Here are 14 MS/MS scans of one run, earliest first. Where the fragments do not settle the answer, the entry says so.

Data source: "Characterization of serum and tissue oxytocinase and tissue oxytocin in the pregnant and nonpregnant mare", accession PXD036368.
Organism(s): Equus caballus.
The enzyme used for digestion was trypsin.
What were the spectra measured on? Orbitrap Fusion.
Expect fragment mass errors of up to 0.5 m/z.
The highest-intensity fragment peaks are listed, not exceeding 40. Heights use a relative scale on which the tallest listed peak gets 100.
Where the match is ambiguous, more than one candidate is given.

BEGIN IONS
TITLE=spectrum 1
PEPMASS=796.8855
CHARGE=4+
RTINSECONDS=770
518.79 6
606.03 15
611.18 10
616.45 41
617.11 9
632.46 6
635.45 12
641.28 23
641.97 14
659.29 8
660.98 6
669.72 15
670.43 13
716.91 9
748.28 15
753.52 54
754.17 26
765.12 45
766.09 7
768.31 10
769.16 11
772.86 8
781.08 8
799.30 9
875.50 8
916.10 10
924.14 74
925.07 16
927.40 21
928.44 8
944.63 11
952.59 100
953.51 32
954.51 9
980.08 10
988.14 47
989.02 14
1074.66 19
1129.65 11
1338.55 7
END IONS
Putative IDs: unknown
Observed mass: 3183.513 Da

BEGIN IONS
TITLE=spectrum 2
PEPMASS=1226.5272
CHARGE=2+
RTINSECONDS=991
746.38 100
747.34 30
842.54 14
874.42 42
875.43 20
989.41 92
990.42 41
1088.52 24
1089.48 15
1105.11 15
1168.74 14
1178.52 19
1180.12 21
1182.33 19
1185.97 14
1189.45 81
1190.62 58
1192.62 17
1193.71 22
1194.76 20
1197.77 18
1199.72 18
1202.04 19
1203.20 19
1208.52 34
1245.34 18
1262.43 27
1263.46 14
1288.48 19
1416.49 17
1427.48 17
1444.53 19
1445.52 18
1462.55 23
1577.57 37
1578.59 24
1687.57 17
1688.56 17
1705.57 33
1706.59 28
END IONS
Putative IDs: {"NGAGQAEC[Carbamidomethyl]SC[Carbamidomethyl]QVTVDGAPTSENAK with an M+1 precursor": "very likely, 90%"}
Modified residues: carbamidomethylation on C8 and carbamidomethylation on C10
Explained intensity: 71%
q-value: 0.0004
Observed mass: 2451.040 Da (M+1 peak)
Order not shown by the fragments: N1-A3, G4-C10, G16-A17, P18-K24
What each peak is:
y7	746.38
y9	874.42
y10	989.41
y11	1088.52
y12	1189.45
y13	1288.48
y14	1416.49
y21 2+	1105.11
b12	1262.43
b14	1462.55
b15	1577.57
b17	1705.57
b12-NH3	1245.34
b14-H2O	1444.53
b17-H2O	1687.57
y7 isotope	747.34
y10 isotope	990.42
y11 isotope	1089.48
y12 isotope	1190.62
b12 isotope	1263.46
b15 isotope	1578.59
b17-H2O isotope	1688.56
b17 isotope	1706.59

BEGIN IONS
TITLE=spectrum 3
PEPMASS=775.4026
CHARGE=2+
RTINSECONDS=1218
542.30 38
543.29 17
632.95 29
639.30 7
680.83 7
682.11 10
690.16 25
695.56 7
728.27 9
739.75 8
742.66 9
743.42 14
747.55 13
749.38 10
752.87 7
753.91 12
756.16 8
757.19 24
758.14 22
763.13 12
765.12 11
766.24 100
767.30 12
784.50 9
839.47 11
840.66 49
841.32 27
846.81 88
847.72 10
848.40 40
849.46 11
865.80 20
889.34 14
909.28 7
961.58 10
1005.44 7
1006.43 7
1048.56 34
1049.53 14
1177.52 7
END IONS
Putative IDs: {"GLN[Deamidated]SESITEETLKK": "very likely, 95%"}
Modified residues: deamidation on N3
Explained intensity: 33%
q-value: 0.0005
Observed mass: 1548.791 Da
Order not shown by the fragments: G1-N3, E9-K14
What each peak is:
y6	747.55
y7	848.40
y8	961.58
y9	1048.56
y10	1177.52
y11 2+	632.95
parent-H2O 2+	766.24
y7 isotope	849.46
y9 isotope	1049.53

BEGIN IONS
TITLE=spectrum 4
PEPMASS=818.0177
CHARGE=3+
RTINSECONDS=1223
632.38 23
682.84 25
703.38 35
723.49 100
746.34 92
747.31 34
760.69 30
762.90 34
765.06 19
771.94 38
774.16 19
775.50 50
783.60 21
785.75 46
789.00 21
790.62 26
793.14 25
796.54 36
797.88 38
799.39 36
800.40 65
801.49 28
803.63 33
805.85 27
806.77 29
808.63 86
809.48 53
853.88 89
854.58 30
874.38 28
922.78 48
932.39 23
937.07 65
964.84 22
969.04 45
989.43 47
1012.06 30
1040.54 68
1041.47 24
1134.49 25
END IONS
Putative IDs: {"N[Deamidated]GAGQAEC[Carbamidomethyl]SC[Carbamidomethyl]QVTVDGAPTSENAK": "toss-up, 40%"}
Observed mass: 2451.031 Da
What each peak is:
y7	746.34
y9	874.38
y10	989.43
y15 2+	789.00
b13 2+	682.84
b17 2+	853.88
b12 2+ or y6-NH3	632.38
y7 isotope	747.31

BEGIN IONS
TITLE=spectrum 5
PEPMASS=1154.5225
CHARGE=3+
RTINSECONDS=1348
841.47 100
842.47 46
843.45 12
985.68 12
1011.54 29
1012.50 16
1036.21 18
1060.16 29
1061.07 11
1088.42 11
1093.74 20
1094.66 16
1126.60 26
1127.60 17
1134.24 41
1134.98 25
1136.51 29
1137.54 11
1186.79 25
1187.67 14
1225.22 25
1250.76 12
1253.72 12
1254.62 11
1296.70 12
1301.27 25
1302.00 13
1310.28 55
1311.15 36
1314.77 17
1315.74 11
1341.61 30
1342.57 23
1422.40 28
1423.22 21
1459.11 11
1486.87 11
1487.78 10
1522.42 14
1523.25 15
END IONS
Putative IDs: {"ASEEAESQQQWDTSKGEQVSQN[Deamidated]GLPAEQGSPR with an M+2 precursor": "toss-up, 55%"}
Observed mass: 3460.546 Da (M+2 peak)
What each peak is:
y8	841.47
y10	1011.54
y11	1126.60
y13	1341.61
y19 2+	985.68
y20 2+	1036.21
y21 2+	1093.74
y22 2+	1186.79
y23 2+	1250.76
y24 2+	1314.77
y26 2+	1422.40
y27 2+	1486.87
y28 2+	1522.42
b10	1088.42
b19 2+	1060.16
b22 2+	1225.22
b23 2+	1253.72
b24 2+	1310.28
b27 2+	1459.11
b24-H2O 2+	1301.27
y8 isotope	842.47
y10 isotope	1012.50
y11 isotope	1127.60
y13 isotope	1342.57

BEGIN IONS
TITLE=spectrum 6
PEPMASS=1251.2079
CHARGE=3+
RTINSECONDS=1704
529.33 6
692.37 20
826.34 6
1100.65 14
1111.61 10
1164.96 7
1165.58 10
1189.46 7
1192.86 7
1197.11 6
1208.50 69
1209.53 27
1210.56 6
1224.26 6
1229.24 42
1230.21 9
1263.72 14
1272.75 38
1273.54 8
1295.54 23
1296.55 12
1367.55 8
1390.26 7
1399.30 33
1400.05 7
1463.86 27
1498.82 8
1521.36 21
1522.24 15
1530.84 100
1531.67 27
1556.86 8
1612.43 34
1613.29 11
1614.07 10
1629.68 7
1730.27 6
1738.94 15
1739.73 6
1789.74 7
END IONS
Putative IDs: {"ADDKVYP[Oxidation]GEQYTYVMHASQEQSPGVEDANC[Trioxidation]VTR": "likely, 65%", "ADDKVYPGEQYTYVM[Oxidation]HASQEQSPGVEDANC[Trioxidation]VTR": "long shot, 25%"}
Positional isomers that this scan does not fully resolve.
Observed mass: 3750.602 Da
What each peak is for the first candidate:
y7	826.34
y10	1111.61
y11	1208.50
y12	1295.54
y27 2+	1530.84
y28 2+	1612.43
y31 3+	1189.46
b5	529.33
b6	692.37
b19 2+	1100.65
b20 2+	1164.96
b21 2+	1229.24
b22 2+	1272.75
b25 2+	1399.30
b26 2+	1463.86
b27 2+	1521.36
b28 2+	1556.86
b31 2+	1738.94
b32 2+	1789.74
b22-H2O 2+	1263.72
b25-H2O 2+	1390.26
y11 isotope	1209.53
y12 isotope	1296.55

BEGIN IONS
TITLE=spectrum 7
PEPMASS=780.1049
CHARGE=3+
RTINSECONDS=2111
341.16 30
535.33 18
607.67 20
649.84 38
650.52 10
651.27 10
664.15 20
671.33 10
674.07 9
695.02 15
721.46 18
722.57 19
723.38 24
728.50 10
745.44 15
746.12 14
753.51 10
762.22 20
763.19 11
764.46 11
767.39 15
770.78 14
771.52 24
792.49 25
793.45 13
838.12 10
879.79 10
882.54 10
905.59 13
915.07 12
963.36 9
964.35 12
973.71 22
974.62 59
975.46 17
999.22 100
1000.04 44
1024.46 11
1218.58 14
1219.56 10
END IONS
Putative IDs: {"AAIHWKPGAPLAIEEIEVAPPK with an M+1 precursor": "very likely, 90%"}
Modified residues: none
Explained intensity: 28%
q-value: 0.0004
Observed mass: 2337.293 Da (M+1 peak)
Order not shown by the fragments: A1-P7, G8-A12, I16-A19, P20-K22
What each peak is:
y3	341.16
y7	753.51
y8	882.54
y15 2+	767.39
b12 2+	607.67
b13 2+	664.15
b14 2+	728.50
b19 2+	999.22

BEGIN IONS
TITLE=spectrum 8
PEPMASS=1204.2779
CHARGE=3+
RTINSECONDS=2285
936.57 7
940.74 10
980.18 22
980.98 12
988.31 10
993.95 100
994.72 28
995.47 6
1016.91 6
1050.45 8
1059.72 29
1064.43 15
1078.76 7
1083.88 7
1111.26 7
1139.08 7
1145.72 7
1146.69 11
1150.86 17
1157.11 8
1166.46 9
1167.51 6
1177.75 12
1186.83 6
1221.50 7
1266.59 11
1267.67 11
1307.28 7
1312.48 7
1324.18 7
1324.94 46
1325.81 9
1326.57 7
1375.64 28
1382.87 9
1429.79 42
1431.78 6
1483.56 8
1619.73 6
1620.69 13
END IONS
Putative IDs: {"ANLEAFTVDKDITITNDKPAATIGVTGNFTDAER with an M+2 precursor": "toss-up, 60%"}
Observed mass: 3609.812 Da (M+2 peak)
What each peak is:
y11	1166.46
y16	1619.73
y22 2+	1146.69
y25 2+	1324.94
y27 2+	1431.78
y19-H2O 2+	980.18
y11 isotope	1167.51

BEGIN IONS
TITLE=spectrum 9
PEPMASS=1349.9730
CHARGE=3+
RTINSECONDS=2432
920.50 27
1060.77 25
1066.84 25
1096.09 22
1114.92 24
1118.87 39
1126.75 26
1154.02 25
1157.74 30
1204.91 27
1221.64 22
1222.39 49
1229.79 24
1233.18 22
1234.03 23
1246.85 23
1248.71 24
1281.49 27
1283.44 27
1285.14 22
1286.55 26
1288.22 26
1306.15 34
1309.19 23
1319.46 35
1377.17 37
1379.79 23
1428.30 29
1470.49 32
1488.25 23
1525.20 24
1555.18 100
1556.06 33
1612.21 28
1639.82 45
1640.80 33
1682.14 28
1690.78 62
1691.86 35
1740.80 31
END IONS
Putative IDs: {"QLQQAVTGISNAAQATASDDASQHQGGGGELAYALNNFDK with an M+1 precursor": "long shot, 25%", "QLQQAVTGISN[Deamidated]AAQATASDDASQHQGGGGELAYALNNFDK": "long shot, 15%", "QLQQAVTGISNAAQ[Deamidated]ATASDDASQHQGGGGELAYALNNFDK": "long shot, 10%", "QLQQAVTGISNAAQATASDDASQHQGGGGELAYALN[Deamidated]NFDK": "long shot, 5%"}
Observed mass: 4046.897 Da (M+1 peak)
What each peak is for the first candidate:
y22 2+	1154.02
y24 2+	1233.18
y25 2+	1283.44
y26 2+	1319.46
y31 2+	1555.18
y33 2+	1639.82
b18	1740.80

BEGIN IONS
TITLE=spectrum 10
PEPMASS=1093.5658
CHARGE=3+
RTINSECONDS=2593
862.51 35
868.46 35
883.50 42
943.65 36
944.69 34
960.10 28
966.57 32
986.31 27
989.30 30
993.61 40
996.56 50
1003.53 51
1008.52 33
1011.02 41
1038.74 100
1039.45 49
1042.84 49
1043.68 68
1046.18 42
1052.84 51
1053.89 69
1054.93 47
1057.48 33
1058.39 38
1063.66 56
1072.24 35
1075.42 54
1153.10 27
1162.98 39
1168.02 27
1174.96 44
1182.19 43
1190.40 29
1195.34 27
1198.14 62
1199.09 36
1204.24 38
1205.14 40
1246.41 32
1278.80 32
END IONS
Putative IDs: unidentified
Observed mass: 3277.676 Da

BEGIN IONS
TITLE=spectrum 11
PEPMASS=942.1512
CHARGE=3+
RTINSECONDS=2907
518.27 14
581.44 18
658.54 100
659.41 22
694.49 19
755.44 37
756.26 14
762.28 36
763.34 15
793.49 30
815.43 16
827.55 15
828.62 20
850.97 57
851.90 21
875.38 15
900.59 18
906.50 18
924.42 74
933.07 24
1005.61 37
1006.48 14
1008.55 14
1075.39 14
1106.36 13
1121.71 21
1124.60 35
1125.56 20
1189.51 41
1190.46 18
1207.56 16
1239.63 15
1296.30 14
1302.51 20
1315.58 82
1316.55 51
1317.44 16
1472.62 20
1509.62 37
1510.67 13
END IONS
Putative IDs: {"GQILAM[Oxidation]ANPIVGN[Deamidated]GGVPDTAALDDLGLSK": "toss-up, 50%"}
Observed mass: 2823.432 Da
What each peak is:
y13	1315.58
y13 2+	658.54
y18 2+	850.97
y19 2+	900.59
y21 2+	1005.61
y25 2+	1207.56
b8	815.43
b11	1124.60
b16	1509.62
b16 2+	755.44
b26 2+	1239.63
b27 2+	1296.30
b10-NH3	1008.55
b11 isotope	1125.56
y13 isotope	1316.55
b16 isotope	1510.67

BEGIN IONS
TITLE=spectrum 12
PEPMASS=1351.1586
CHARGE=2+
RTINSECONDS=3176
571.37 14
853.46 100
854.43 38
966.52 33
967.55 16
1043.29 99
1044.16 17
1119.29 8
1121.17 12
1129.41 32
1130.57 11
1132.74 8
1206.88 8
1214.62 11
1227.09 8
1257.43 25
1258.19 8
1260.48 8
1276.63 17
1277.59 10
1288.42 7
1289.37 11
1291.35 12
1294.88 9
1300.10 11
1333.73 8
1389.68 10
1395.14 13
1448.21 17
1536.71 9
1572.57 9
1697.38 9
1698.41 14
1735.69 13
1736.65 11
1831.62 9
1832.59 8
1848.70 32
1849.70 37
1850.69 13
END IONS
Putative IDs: {"C[Carbamidomethyl]LGN[Deamidated]GNPPPQEFLFYLPGQPEGIR": "likely, 70%", "C[Carbamidomethyl]LGNGN[Deamidated]PPPQEFLFYLPGQPEGIR": "long shot, 15%"}
Positional isomers that this scan does not fully resolve.
Observed mass: 2700.303 Da
What each peak is for the first candidate:
y5	571.37
y8	853.46
y9	966.52
y10	1129.41
y11	1276.63
y12	1389.68
y13	1536.71
y18 2+	1043.29
y22 2+	1214.62
b14	1572.57
b15	1735.69
b16	1848.70
y8 isotope	854.43
y9 isotope	967.55
y10 isotope	1130.57
y11 isotope	1277.59
b15 isotope	1736.65
b16 isotope	1849.70

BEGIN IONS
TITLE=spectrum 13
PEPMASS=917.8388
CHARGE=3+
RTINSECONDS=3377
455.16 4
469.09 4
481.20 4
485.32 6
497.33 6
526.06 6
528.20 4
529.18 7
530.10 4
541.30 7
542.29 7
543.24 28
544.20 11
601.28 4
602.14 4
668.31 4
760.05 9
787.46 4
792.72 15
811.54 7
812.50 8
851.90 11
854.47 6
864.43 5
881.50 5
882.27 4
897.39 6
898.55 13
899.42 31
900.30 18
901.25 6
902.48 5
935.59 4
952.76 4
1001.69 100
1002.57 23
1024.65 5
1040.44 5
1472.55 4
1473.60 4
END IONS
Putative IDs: {"EVAQDPEAVTEVFLTALRAPRPALR with an M+2 precursor": "toss-up, 55%"}
Observed mass: 2750.495 Da (M+2 peak)
What each peak is:
y8 2+	469.09
b5	543.24
b10	1040.44
b17-H2O 2+	898.55
a8	812.50
b5 isotope	544.20

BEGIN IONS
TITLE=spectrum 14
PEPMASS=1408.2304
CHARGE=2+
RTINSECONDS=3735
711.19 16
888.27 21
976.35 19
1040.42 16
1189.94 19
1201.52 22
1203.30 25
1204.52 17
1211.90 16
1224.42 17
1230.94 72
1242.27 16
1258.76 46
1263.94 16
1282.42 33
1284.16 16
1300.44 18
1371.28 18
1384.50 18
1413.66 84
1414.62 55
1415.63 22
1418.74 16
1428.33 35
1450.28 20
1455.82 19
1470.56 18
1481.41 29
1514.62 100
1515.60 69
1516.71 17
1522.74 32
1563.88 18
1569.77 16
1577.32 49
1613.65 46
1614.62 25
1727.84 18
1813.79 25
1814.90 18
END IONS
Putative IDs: {"GPEAPSSFDLSLVTPIYSSALSSFLTK with an M+1 precursor": "very likely, 90%"}
Modified residues: none
Explained intensity: 55%
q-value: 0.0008
Observed mass: 2814.446 Da (M+1 peak)
Order not shown by the fragments: G1-A4, P5-D9, S11-L12, P15-I16, S18-K27
What each peak is:
y10	1040.42
y11	1203.30
y13	1413.66
y14	1514.62
y15	1613.65
y17	1813.79
y23 2+	1230.94
b9	888.27
b12	1201.52
b13	1300.44
b13-H2O	1282.42
a15	1470.56
y13 isotope	1414.62
y14 isotope	1515.60
y15 isotope	1614.62
y17 isotope	1814.90